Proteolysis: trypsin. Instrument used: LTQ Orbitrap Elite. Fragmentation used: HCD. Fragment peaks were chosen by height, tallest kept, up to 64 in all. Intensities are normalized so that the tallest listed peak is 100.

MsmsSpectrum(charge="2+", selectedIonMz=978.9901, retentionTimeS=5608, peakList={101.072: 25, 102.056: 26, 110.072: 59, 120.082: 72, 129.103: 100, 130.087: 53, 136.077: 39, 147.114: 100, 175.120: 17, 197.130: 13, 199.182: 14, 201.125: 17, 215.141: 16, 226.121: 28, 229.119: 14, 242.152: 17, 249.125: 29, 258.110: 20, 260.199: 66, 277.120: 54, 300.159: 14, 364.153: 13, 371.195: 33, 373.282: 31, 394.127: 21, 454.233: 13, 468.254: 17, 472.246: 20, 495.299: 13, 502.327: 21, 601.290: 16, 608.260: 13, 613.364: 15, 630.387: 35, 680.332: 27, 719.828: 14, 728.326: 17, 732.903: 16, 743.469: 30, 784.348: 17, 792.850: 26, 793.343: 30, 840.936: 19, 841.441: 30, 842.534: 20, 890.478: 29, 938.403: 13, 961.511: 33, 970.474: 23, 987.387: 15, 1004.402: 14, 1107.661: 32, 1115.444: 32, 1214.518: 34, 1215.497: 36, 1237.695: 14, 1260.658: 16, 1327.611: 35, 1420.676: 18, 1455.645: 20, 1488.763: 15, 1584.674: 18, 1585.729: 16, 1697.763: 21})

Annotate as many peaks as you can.
147.11 → y1
129.10 → y1-18
120.08 → immonium F
260.20 → y2
110.07 → immonium H
277.12 → b2
130.09 → y1-17
1327.61 → b11
630.39 → y5
1214.52 → b10
371.20 → int. IQE
1115.44 → b9
1107.66 → y9
373.28 → y3
841.44 → y14^2+i
743.47 → y6
249.13 → a2
792.85 → b13^2
102.06 → immonium E
101.07 → immonium Q
970.47 → precursor-17^2
1697.76 → b14
502.33 → y4
842.53 → y7
258.11 → int. QE
1455.65 → b12
840.94 → y14^2
242.15 → int. IQ
728.33 → b12^2
784.35 → b13-17^2
732.90 → y12^2
613.36 → y5-17
987.39 → b8
719.83 → b12-17^2
364.15 → b3

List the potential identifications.
FESENNEHQVIQELLK
Match confidence: almost certain

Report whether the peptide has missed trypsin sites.
No missed sites.